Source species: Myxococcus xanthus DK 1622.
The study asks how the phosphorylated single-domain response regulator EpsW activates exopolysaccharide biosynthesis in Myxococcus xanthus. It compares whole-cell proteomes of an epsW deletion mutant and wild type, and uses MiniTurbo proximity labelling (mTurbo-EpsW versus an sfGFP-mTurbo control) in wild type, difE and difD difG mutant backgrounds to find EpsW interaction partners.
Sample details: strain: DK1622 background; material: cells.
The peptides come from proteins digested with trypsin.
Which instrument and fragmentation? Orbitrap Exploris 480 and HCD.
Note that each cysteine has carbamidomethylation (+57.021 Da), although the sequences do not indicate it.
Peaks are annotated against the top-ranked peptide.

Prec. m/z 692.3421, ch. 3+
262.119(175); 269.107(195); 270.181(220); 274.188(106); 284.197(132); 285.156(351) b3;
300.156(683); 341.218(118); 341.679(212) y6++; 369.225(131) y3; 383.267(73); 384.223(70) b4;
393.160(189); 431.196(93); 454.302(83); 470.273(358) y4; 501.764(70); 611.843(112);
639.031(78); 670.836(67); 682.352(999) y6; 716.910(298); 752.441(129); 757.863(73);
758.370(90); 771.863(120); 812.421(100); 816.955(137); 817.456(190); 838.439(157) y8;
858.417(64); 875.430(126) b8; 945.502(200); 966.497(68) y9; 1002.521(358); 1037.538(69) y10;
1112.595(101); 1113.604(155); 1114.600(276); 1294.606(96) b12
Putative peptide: NGIVYEQAYAQGVPDTPPR
Estimated confidence: near certain, 99%
Intensity explained: 36% | Backbone bonds with an ion: 10 of 18 | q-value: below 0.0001 | Protein: DNA gyrase subunit B (gyrB, O33367) | Species: Myxococcus xanthus | Measured neutral mass: 2074.004 Da | Order taken from the database: N1-I3, Y5-A8, P14-D15, P17-R19
Another precursor seems to contribute: VVAIGPTTASALER (2+), giving 270.181 = b3, 383.267 = b4, 945.502 = y9, 1002.521 = y10